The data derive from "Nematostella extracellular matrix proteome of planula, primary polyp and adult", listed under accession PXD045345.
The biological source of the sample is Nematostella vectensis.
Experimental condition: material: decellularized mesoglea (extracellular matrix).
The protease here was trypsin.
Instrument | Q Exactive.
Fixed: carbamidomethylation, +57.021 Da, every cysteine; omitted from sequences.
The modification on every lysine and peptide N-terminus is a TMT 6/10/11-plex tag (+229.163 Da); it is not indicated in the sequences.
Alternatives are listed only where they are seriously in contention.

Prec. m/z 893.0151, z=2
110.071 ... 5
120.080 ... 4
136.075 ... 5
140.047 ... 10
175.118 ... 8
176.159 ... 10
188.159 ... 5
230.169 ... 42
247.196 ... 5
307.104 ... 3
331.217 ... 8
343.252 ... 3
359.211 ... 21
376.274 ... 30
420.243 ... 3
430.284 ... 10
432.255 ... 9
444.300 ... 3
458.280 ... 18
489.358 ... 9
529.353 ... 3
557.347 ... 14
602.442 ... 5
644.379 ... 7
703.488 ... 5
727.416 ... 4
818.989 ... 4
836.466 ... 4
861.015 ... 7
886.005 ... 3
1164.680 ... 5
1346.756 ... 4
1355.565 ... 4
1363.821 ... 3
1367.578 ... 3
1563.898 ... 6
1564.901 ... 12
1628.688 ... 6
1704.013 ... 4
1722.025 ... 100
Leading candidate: EVVSM(+15.99)YQTLIK
P(correct): 99%
Intensity explained: 47%
Bond coverage: 8 of 10
Source protein: 26S proteasome non-ATPase regulatory subunit 8 (NEMVEDRAFT_v1g190193, A7SIL7)
Position in protein: 8-18
Protein's organism: Nematostella vectensis
Neutral mass: 1784.016 Da
Stretches of unproven order: M5-Q7
Ion assignments: 136.08 [Y immonium] | 230.17 [whole tag] | 331.22 [a1] | 359.21 [b1] | 376.27 [y1] | 430.28 [a2] | 458.28 [b2] | 489.36 [y2] | 529.35 [a3] | 557.35 [b3] | 602.44 [y3] | 644.38 [b4] | 703.49 [y4] | 727.42 [b5-CH4SO] | 861.02 [p-CH4SO²⁺] | 1164.68 [y8-CH4SO]